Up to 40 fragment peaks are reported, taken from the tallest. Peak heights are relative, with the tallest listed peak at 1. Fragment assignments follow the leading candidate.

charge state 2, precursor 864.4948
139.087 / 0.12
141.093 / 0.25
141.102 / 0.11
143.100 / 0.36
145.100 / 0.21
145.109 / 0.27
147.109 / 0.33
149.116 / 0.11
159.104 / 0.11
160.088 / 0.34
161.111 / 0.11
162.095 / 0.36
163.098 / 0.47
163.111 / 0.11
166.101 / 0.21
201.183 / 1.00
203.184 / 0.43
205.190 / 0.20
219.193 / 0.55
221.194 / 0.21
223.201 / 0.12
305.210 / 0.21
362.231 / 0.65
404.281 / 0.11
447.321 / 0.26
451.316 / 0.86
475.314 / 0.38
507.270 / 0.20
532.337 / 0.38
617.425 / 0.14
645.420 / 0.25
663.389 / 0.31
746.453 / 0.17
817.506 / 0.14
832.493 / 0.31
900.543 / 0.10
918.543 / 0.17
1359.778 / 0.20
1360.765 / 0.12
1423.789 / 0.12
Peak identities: 451.316 y1 | 663.389 y3 | 362.231 b1 | 475.314 b2 | 532.337 b3 | 645.420 b4 | 817.506 b6 | 918.543 b7 | 900.543 b7-H2O | 447.321 a2 | 617.425 a4 | 832.493 p-CH4SO++ | 305.210 tag ion
First choice: [iTRAQ8plex]-GIGITATM[Oxidation]PDK[iTRAQ8plex] (prob. 0.99)
Modified residues: an iTRAQ 8-plex tag on the N-terminus, oxidation on M8 and an iTRAQ 8-plex tag on K11
Chemical formula: C61[13C]14H130N18[15N]2O23S
Precursor error: +0.1 ppm
Share of listed intensity explained: 37%

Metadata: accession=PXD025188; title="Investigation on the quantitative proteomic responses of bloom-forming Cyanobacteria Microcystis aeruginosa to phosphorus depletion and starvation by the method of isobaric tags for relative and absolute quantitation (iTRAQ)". The sample was prepared from Microcystis aeruginosa. The digest was prepared with trypsin. Mass spectrometer Q Exactive HF, fragmentation HCD.